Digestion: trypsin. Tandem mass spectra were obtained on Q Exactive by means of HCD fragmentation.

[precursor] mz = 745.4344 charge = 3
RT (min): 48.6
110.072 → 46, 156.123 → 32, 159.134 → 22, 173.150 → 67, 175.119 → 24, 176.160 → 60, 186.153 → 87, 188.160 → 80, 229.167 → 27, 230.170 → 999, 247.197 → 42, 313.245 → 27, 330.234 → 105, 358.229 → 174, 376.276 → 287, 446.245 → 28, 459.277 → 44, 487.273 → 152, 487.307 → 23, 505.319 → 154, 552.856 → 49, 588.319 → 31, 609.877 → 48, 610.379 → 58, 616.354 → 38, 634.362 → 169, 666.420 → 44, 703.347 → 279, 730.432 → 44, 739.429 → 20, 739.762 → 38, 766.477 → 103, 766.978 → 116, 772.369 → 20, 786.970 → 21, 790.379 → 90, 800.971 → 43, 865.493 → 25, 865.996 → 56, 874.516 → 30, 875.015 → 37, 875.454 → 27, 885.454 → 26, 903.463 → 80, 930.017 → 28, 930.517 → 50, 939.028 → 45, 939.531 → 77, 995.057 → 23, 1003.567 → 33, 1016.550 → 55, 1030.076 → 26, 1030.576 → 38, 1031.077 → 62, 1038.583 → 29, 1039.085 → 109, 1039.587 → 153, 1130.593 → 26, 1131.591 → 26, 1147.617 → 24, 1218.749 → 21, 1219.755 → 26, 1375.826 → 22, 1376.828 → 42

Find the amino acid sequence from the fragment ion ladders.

Converting the precursor at m/z 745.4344 (3+) to neutral mass gives 2233.281 Da.

y-ion series, C-terminus onward, starting at 19.018 (water plus a proton):
y1 376.276: +357.258 = K(+229.16)
y2 505.319: +129.043 = E
y3 634.362: +129.043 = E
y(n) 1218.749: +584.387 = a stretch of undetermined residues
Subtracting the last y ion from MH+: 1015.54 = a stretch of undetermined residues

b series read N-terminus first; origin at a proton (1.007):
b1 358.229: +357.222 = Q with the terminal +229.16
b2 487.273: +129.044 = E
b3 588.319: +101.046 = T
b4 703.347: +115.028 = D
b5 790.379: +87.032 = S
b6 903.463: +113.084 = L/I
b7 1016.550: +113.087 = L/I
b8 1130.593: +114.043 = N

Between the cleavages of b 1130.593 and y 634.362, by the precursor mass: 470.34 = a gap consistent with K(+229.16) + L/I

Together the steps give (tmt)-QETDSLLN(470.34 Da)EEK(tmt), with each open stretch written as its mass. Leu and Ile weigh the same, so both are written L.

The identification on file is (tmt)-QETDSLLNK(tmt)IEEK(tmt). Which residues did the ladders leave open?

Gap 470.34 -> K(tmt)I (470.342)
The whole peptide comes to 2233.277 Da, against 2233.281 measured.

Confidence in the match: 99%
Fragment ions:
tag ion: 230.170
y1: 376.276
b4: 703.347
b1: 358.229
y3: 634.362
y2: 505.319
b2: 487.273
y9++ isotope: 766.978
a1: 330.234
y9++: 766.477
b5: 790.379
b6: 903.463
y12++ isotope: 939.531
y6++ isotope: 610.379
y11-NH3++: 865.996
b7: 1016.550
y12-NH3++: 930.517
y5++: 552.856
y6++: 609.877
y12++: 939.028
a2: 459.277
y7++: 666.420
b10++: 800.971
y3-H2O: 616.354
precursor-NH3+++: 739.762
y11++ isotope: 875.015
b3: 588.319
y11++: 874.516
b12++: 930.017
b8 isotope: 1131.591
b6-H2O: 885.454
y6 isotope: 1219.755
b8: 1130.593
b11++: 865.493
y2-H2O: 487.307
y6: 1218.749
b5-H2O: 772.369
precursor-H2O+++: 739.429